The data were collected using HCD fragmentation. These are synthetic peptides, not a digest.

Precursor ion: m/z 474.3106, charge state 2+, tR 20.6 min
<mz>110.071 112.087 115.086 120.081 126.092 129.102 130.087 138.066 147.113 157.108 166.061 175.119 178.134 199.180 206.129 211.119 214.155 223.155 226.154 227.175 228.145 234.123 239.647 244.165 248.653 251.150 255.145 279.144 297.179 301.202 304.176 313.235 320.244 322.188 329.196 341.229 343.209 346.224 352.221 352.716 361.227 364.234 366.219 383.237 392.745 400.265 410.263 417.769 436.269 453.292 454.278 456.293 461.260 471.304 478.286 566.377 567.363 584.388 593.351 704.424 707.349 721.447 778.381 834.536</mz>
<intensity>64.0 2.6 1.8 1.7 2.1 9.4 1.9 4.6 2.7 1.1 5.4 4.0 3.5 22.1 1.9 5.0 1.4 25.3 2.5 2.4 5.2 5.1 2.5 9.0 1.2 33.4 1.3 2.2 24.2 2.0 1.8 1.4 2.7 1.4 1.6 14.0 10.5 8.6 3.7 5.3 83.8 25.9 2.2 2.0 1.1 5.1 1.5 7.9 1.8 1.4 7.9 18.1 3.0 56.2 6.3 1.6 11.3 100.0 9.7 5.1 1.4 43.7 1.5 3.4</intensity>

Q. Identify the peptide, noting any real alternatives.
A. LLHLARPK - 0.99

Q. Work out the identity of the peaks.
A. 110.071 -> immonium H | 112.087 -> immonium R-17 | 129.102 -> y1-18 | 130.087 -> y1-17 | 147.113 -> y1 | 199.180 -> a2 | 223.155 -> int. LH-28 | 226.154 -> y2-18 | 227.175 -> b2 | 228.145 -> int. AR | 244.165 -> y2 | 251.150 -> int. LH | 322.188 -> int. HLA | 341.229 -> int. LAR | 346.224 -> b3-18 | 352.716 -> y6-17^2+ | 361.227 -> y6^2+ | 364.234 -> b3 | 383.237 -> y3-17 | 392.745 -> b7-17^2+ | 400.265 -> y3 | 417.769 -> y7^2+ | 453.292 -> y4-18 | 454.278 -> y4-17 | 471.304 -> y4 | 478.286 -> int. HLAR | 567.363 -> y5-17 | 584.388 -> y5 | 704.424 -> y6-17 | 721.447 -> y6 | 834.536 -> y7

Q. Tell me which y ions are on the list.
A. y1, y2, y3, y4, y5, y6 and y7.

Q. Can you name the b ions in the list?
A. b2 and b3.